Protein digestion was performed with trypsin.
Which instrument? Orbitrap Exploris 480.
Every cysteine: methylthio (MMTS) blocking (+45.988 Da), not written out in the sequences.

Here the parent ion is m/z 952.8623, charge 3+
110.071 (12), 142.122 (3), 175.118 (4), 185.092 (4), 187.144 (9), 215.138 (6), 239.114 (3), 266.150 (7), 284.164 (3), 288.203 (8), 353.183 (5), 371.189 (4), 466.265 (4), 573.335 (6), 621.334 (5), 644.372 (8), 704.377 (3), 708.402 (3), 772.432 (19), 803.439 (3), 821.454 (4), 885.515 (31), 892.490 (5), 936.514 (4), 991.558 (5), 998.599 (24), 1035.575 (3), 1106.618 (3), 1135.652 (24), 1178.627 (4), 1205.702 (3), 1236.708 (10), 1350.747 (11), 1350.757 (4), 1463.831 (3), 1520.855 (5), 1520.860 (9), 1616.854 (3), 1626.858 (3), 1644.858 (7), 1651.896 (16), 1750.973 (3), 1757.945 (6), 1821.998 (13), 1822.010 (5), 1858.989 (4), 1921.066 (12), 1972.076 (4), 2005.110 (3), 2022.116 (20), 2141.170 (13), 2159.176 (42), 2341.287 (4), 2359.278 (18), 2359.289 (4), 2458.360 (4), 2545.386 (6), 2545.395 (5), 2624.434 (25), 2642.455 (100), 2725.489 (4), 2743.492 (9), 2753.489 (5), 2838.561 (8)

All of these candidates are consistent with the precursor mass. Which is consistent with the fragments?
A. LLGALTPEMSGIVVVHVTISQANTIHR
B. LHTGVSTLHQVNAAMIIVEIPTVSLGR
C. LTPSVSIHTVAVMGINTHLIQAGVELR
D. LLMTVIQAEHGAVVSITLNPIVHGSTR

Option C: LTPSVSIHTVAVMGINTHLIQAGVELR. Matched b and y ions by option: 3 for A, 2 for B, 30 for C and 2 for D.

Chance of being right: 0.99
Assignments: 110.071 [H immonium] | 175.118 [y1+] | 185.092 [internal PS] | 187.144 [a2+] | 215.138 [b2+] | 239.114 [internal HT] | 288.203 [y2+] | 573.335 [y5+] | 621.334 [internal PSVSIH] | 644.372 [y6+] | 772.432 [y7+] | 885.515 [y8+] | 936.514 [b9+] | 998.599 [y9+] | 1035.575 [b10+] | 1106.618 [b11+] | 1135.652 [y10+] | 1236.708 [y11+] | 1350.747 [y12+] | 1463.831 [y13+] | 1520.855 [y14+] | 1651.896 [y15+] | 1750.973 [y16+] | 1821.998 [y17+] | 1858.989 [b18+] | 1921.066 [y18+] | 1972.076 [b19+] | 2022.116 [y19+] | 2141.170 [y20-H2O+] | 2159.176 [y20+] | 2341.287 [b23+] | 2359.289 [y22+] | 2458.360 [y23+] | 2545.395 [y24+] | 2624.434 [y25-H2O+] | 2642.455 [y25+] | 2725.489 [y26-H2O+] | 2743.492 [y26+]